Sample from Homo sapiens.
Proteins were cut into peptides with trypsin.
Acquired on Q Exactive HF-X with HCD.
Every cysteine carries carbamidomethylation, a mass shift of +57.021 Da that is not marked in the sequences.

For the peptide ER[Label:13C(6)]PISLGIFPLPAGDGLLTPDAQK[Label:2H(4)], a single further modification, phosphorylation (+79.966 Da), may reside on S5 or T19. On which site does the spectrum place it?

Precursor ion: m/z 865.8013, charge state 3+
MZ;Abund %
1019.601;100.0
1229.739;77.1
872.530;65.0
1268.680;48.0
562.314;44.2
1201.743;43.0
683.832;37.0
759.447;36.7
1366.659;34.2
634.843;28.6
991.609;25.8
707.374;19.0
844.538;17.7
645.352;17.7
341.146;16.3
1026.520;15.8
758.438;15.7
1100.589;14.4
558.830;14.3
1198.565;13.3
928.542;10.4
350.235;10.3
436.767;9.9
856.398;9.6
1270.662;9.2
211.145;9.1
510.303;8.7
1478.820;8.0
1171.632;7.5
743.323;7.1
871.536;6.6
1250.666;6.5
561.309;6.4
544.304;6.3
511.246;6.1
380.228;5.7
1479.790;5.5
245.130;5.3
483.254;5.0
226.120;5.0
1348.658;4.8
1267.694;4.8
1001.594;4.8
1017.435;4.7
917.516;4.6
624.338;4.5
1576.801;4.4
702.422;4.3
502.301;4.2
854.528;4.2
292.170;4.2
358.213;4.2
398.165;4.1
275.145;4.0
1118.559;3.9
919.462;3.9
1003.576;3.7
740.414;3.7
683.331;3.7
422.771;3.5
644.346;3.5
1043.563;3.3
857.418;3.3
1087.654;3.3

The modification is on T19: ER[Label:13C(6)]PISLGIFPLPAGDGLLT[Phospho]PDAQK[Label:2H(4)]. A modification at T19 accounts for b8 at 872.530, b9 at 1019.601 and b11 at 1229.739, whereas one at S5 does not.

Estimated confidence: near certain, 99%
Annotated peaks: 1019.601 -> b9 | 1229.739 -> b11 | 872.530 -> b8 | 1268.680 -> y13-H3PO4 | 562.314 -> y5 | 1201.743 -> a11 | 683.832 -> y13²⁺ | 759.447 -> b7 | 1366.659 -> y13 | 634.843 -> y13-H3PO4²⁺ | 991.609 -> a9 | 844.538 -> a8 | 645.352 -> y6-H3PO4 | 341.146 -> internal PAGD | 1026.520 -> y9 | 758.438 -> y7-H3PO4 | 1100.589 -> y11-H3PO4 | 558.830 -> b10²⁺ | 1198.565 -> y11 | 928.542 -> y9-H3PO4 | 350.235 -> y3 | 436.767 -> b8²⁺ | 211.145 -> internal PI | 510.303 -> b9²⁺ | 1478.820 -> y15-H3PO4 | 1171.632 -> y12-H3PO4 | 743.323 -> y6 | 544.304 -> y5-H2O | 380.228 -> b7²⁺ | 245.130 -> internal FP | 226.120 -> internal PAG | 1348.658 -> y13-H2O | 1001.594 -> b9-H2O | 1576.801 -> y15 | 702.422 -> b6 | 854.528 -> b8-H2O | 292.170 -> b2 | 358.213 -> internal IFP | 398.165 -> internal PAGDG | 275.145 -> b2-NH3 | 1043.563 -> y10-H3PO4